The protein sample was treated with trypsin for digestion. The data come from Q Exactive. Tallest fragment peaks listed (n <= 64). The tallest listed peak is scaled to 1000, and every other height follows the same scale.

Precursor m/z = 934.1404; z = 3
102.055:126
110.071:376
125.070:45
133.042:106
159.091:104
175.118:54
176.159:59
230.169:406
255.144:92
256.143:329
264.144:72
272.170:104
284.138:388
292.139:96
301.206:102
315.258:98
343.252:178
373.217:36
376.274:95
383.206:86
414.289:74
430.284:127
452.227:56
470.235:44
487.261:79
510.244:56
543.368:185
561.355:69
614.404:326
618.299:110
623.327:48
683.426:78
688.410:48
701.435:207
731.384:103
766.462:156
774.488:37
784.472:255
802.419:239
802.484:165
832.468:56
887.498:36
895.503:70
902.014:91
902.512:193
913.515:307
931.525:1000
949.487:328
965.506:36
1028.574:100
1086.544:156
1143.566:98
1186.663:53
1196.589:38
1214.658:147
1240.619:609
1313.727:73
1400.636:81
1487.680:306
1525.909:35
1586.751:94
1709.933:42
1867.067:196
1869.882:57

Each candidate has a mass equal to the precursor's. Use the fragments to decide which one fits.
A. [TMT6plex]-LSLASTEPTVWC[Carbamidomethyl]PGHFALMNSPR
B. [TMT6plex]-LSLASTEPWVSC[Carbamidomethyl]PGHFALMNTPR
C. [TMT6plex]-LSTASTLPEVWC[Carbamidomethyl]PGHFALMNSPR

B: [TMT6plex]-LSLASTEPWVSC[Carbamidomethyl]PGHFALMNTPR. Ion matches (b and y): 11 for A, 25 for B and 4 for C.

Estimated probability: 0.99
Peak assignments: 175.118 [y1 +R] | 272.170 [y2 +P] | 373.217 [y3 +T] | 487.261 [y4 +N] | 618.299 [y5 +M] | 731.384 [y6 +L] | 802.419 [y7 +A] | 949.487 [y8 +F] | 1086.544 [y9 +H] | 1143.566 [y10 +G] | 1240.619 [y11 +P] | 1400.636 [y12 +C[Carbamidomethyl]] | 1487.680 [y13 +S] | 1586.751 [y14 +V] | 1869.882 [y16 +PW] | 343.252 [b1 +[TMT6plex]-L] | 430.284 [b2 +S] | 543.368 [b3 +L] | 614.404 [b4 +A] | 701.435 [b5 +S] | 802.484 [b6 +T] | 931.525 [b7 +E] | 1028.574 [b8 +P] | 1214.658 [b9 +W] | 1313.727 [b10 +V] | 255.144 [y2-NH3] | 470.235 [y4-NH3] | 683.426 [b5-H2O] | 784.472 [b6-H2O] | 913.515 [b7-H2O] | 315.258 [a1] | 774.488 [a6] | 1186.663 [a9] | 256.143 [PW-CO internal] | 284.138 [PW internal] | 292.139 [PGH internal] | 383.206 [PWV internal] | 510.244 [PGHFA internal] | 623.327 [PGHFAL internal] | 102.055 [immonium E] | 110.071 [immonium H] | 133.042 [immonium C(cam)] | 159.091 [immonium W] | 230.169 [whole tag]